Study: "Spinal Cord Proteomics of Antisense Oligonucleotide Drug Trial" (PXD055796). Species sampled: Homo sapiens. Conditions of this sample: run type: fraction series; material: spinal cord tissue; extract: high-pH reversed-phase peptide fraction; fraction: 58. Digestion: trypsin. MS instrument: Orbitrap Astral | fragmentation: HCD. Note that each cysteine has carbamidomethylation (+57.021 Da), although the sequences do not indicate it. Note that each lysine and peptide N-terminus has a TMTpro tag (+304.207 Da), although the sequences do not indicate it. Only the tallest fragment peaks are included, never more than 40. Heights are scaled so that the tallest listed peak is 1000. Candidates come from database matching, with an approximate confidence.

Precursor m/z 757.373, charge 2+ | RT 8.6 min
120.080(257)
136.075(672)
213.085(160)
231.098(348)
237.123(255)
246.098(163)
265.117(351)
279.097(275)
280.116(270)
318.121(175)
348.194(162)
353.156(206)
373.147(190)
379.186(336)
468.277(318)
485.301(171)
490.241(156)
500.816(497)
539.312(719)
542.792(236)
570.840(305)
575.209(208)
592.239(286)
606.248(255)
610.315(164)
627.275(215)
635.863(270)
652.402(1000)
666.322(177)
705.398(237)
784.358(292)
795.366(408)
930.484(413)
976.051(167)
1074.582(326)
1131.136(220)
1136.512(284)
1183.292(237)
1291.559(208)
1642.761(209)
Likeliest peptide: YALYDATYET, unlikely
Assignments: 468.277 -> b1, 539.312 -> b2, 652.402 -> b3, 930.484 -> b5, 231.098 -> y2-H2O, 348.194 -> int(ALY), 136.075 -> Y immonium